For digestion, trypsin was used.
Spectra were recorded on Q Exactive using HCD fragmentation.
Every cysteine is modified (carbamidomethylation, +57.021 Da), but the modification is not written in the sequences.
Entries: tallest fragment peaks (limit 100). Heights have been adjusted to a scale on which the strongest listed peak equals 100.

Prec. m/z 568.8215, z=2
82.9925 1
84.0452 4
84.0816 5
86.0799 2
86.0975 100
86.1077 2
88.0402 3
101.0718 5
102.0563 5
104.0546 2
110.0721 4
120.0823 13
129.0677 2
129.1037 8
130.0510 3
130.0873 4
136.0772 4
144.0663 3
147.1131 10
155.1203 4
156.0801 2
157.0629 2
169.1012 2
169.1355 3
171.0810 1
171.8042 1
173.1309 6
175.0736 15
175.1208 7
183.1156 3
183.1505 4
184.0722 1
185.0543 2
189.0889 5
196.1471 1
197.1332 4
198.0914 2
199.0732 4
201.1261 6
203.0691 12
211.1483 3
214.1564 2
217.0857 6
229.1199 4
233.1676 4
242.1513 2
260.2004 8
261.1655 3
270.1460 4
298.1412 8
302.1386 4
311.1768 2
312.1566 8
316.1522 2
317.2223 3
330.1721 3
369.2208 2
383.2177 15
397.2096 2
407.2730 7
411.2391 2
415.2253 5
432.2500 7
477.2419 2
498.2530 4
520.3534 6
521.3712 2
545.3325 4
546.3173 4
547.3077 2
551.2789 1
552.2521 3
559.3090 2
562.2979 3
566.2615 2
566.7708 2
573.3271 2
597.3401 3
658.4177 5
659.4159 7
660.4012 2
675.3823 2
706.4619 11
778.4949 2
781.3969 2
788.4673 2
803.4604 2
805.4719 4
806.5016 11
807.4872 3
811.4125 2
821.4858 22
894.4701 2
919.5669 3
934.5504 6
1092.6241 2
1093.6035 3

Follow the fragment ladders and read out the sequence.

Given a precursor m/z of 568.8215 and a charge of 2+, the neutral mass equals 1135.628 Da.

Series: y; read from: C-terminus; start: water plus a proton (19.018):
y1 147.1131: +128.0953 = K
y2 260.2004: +113.0873 = L/I
y3 407.2730: +147.0726 = F
y4 520.3534: +113.0804 = L/I
y6 706.4619: +186.1085 = possibly S + V
y7 821.4858: +115.0239 = D
y8 934.5504: +113.0646 = L/I
What is left from the last y ion to MH+: 202.09 = possibly A + M, or T + T

Reading from the N-terminal end, the b series starts at a proton (1.007):
b2 203.0691: +202.0618 = possibly A + M, or D + S
b3 316.1522: +113.0831 = L/I

That gives {202.0618}LD{186.1085}LFLK; these steps do not settle the rest. L is written for L/I.

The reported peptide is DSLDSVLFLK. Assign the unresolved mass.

202.0618 = DS (calculated 202.059)
186.1085 = SV (calculated 186.100)
Its calculated mass is 1135.612 Da, and the precursor gives 1135.628.

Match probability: 99%
Peaks accounted for:
mz,ion
86.0975,imm. L/I
821.4858,y7
175.0736,a2
120.0823,imm. F
203.0691,b2
706.4619,y6
147.1131,y1
129.1037,y1-H2O
298.1412,b3-H2O
260.2004,y2
407.2730,y3
934.5504,y8
201.1261,int SL
520.3534,y4
173.1309,int SL-CO
415.2253,int LDSV
84.0816,imm. K-NH3
229.1199,int LD
302.1386,int DSV
130.0873,y1-NH3
183.1156,int SL-H2O
88.0402,a1
316.1522,b3
411.2391,y7++
803.4604,y7-H2O
185.0543,b2-H2O